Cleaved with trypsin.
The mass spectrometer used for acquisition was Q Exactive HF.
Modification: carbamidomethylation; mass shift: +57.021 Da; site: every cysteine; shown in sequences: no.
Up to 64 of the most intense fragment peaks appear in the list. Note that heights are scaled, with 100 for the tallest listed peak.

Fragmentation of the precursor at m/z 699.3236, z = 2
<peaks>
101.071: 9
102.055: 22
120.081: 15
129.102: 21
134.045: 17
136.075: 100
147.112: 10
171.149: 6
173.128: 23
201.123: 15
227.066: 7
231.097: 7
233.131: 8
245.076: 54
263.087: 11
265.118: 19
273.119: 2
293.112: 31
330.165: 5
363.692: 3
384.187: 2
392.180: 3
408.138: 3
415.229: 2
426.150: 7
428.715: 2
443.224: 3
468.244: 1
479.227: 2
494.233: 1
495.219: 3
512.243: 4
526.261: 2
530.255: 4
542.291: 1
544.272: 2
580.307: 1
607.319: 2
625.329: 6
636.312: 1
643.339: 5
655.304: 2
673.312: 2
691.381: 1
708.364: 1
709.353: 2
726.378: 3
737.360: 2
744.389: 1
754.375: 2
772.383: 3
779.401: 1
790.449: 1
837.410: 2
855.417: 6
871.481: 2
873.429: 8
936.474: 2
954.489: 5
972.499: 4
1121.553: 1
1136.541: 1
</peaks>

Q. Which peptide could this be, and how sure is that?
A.
1. TVGSGQITEVYED - near certain, 99%

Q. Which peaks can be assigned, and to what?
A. 134.045 y1 +D; 263.087 y2 +E; 426.150 y3 +Y; 201.123 b2 +TV; 530.255 b6; 643.339 b7 +I; 744.389 b8 +T; 873.429 b9 +E; 972.499 b10 +V; 245.076 y2-H2O; 408.138 y3-H2O; 384.187 b5-H2O; 512.243 b6-H2O; 625.329 b7-H2O; 726.378 b8-H2O; 855.417 b9-H2O; 954.489 b10-H2O; 173.128 a2; 231.097 internal TE; 265.118 internal YE-CO; 273.119 internal SGQ; 293.112 internal YE; 330.165 internal TEV; 392.180 internal EVY; 101.071 immonium Q; 102.055 immonium E; 136.075 immonium Y

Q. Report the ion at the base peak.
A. m/z 136.075, ion immonium Y, the immonium ion of tyrosine.

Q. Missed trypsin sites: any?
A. None.